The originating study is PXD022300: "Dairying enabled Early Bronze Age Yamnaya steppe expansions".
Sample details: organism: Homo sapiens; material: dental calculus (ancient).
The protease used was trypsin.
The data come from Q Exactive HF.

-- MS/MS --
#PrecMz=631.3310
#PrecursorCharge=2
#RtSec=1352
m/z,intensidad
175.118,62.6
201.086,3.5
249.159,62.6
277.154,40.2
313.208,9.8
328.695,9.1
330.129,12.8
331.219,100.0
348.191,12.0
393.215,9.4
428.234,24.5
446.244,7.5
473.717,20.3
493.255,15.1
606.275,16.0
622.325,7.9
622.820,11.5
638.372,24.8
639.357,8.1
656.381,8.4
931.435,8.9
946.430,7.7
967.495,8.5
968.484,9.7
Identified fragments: y1 (175.118); y2 (331.219); y3 (446.244); y5 (656.381); y5^2+ (328.695); y6^2+ (393.215); y8^2+ (493.255); b2 (277.154); b3 (348.191); b5 (606.275); b8 (931.435); y2-18 (313.208); y3-18 (428.234); y5-17 (639.357); y8-18 (967.495); y8-17 (968.484); a2 (249.159); precursor-18^2+ (622.325); precursor-17^2+ (622.820); internal-AE (201.086); internal-AEE (330.129)
Top hit: YLAEEPIN[Deamidated]RR
Certainty: high, 99%
Elemental formula: C55H88N16O18 | Precursor mass error: +0.9 ppm | Bond coverage: 7 of 9 | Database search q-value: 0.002